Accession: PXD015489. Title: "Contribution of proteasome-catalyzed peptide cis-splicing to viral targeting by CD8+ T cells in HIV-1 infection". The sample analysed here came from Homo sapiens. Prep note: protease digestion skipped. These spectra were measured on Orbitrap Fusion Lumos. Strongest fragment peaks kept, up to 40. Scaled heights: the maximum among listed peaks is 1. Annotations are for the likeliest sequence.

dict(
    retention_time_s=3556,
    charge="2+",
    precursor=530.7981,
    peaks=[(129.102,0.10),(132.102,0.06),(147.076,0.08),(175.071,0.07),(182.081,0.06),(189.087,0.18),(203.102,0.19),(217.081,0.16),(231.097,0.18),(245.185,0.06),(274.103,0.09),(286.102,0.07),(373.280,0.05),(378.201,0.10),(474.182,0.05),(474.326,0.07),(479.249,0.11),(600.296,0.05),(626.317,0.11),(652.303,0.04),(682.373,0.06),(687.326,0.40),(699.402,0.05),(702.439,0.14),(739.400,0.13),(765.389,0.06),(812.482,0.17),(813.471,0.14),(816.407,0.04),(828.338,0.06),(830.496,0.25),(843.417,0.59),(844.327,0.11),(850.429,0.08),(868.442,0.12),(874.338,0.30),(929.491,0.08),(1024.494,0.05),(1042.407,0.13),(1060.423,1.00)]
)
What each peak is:
* 132.102 = y(1)
* 245.185 = y(2)
* 373.280 = y(3)
* 474.326 = y(4)
* 702.439 = y(6)
* 830.496 = y(7)
* 231.097 = b(2)
* 474.182 = b(4)
* 816.407 = b(7)
* 929.491 = b(8)
* 812.482 = y(7)-H2O
* 813.471 = y(7)-NH3
* 203.102 = a(2)
Candidate peptides:
1. TEQDLTKLL (99%)
Theoretical neutral mass: 1059.5812 Da; Bond coverage: 7 of 8; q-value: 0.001; Protein: Signal transducer and activator of transcription 6 (STAT6, P42226); Order not fixed by the main ion series: T1-E2
Likely also present: SEGVSMRFF (2+), giving b(2) 217.081, b(3) 274.103, y(4) 600.296, y(5) 687.326, y(7) 843.417